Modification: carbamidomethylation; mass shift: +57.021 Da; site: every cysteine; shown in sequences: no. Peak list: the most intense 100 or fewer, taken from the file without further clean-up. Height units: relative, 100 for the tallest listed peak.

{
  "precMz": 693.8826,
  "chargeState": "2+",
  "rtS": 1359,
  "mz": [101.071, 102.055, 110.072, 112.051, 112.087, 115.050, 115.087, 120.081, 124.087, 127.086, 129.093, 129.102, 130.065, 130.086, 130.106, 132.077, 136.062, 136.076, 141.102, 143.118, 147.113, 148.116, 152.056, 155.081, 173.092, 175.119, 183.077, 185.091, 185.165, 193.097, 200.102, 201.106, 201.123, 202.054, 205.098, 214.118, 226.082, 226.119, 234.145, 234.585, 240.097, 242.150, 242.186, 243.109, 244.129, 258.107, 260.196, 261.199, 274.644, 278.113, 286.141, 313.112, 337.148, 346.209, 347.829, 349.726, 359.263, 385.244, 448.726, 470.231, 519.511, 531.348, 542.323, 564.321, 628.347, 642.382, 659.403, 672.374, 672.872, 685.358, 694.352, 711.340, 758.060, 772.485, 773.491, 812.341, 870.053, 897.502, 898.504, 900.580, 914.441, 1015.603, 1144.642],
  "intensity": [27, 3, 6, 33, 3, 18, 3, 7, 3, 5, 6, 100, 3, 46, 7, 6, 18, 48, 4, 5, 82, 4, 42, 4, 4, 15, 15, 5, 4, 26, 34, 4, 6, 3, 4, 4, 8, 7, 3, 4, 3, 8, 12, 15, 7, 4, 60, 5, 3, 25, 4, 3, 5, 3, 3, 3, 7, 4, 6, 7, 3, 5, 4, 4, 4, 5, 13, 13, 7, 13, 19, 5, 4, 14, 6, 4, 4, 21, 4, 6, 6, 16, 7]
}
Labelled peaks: 147.113 -> y1+; 260.196 -> y2+; 359.263 -> y3+; 531.348 -> y5+; 659.403 -> y6+; 772.485 -> y7+; 900.580 -> y8+; 1015.603 -> y9+; 1144.642 -> y10+; 115.050 -> b1+; 243.109 -> b2+; 129.102 -> y1-H2O+; 130.086 -> y1-NH3+; 242.186 -> y2-H2O+; 642.382 -> y6-NH3+; 564.321 -> y10-NH3++; 628.347 -> y11-NH3++; 226.082 -> b2-NH3+; 711.340 -> b6-NH3+; 470.231 -> b8-H2O++; 685.358 -> parent-NH3++; 385.244 -> internal TAVL; 101.071 -> imm(Q); 102.055 -> imm(E); 130.106 -> y1-H2O+ M+1; 148.116 -> y1+ M+1; 261.199 -> y2+ M+1; 773.491 -> y7+ M+1
Hits:
- (+43.01)-AQEDKLQTAVLK	secure, 99%
Backbone bonds with an ion: 10 of 11

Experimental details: Biological source: Homo sapiens. Sample conditions: material: lung tissue; clinical group: adjacent non-tumor lung; method: label-free LC-MS/MS, Q Exactive, basic reversed-phase fractionation; fraction: bRPLC fraction 05. Enzyme used for proteolysis: trypsin. Peptides were fragmented with HCD.